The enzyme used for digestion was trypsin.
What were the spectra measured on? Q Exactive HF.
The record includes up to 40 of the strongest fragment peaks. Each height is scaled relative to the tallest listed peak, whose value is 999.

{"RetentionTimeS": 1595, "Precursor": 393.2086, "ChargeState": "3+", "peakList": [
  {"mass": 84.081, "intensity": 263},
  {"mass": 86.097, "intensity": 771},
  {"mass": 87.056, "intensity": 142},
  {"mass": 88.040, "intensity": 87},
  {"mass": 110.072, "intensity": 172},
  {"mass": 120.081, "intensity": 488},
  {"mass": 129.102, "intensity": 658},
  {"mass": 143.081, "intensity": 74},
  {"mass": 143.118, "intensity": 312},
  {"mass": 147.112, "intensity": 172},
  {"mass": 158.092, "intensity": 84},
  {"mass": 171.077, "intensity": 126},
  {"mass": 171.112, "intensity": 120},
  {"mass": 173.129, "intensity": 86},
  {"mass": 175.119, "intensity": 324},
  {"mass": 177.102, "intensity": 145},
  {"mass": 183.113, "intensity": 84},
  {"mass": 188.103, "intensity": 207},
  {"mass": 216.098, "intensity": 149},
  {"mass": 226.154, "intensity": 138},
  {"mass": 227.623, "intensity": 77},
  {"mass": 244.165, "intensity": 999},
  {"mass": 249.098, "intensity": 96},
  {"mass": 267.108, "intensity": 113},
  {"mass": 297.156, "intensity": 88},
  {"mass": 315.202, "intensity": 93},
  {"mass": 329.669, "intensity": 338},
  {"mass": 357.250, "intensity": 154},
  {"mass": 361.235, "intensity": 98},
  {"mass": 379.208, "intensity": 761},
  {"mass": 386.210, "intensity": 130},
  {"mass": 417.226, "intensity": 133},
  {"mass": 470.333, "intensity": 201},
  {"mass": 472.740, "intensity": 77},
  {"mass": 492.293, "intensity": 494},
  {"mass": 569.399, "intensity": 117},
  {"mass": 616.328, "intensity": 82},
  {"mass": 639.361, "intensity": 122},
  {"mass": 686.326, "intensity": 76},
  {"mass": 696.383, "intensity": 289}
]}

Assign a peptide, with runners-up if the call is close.
  SKEHGFLGFR [0.99]

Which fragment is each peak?
175.12 (y(1)+) | 379.21 (y(3)+) | 492.29 (y(4)+) | 639.36 (y(5)+) | 696.38 (y(6)+) | 417.23 (y(7)++) | 686.33 (b(6)+) | 158.09 (y(1)-NH3+) | 472.74 (y(8)-H2O++) | 143.12 (internal-LG-CO) | 171.11 (internal-LG) | 249.10 (internal-EH-H2O) | 267.11 (internal-EH) | 84.08 (imm K-NH3) | 86.10 (imm L/I) | 110.07 (imm H) | 120.08 (imm F)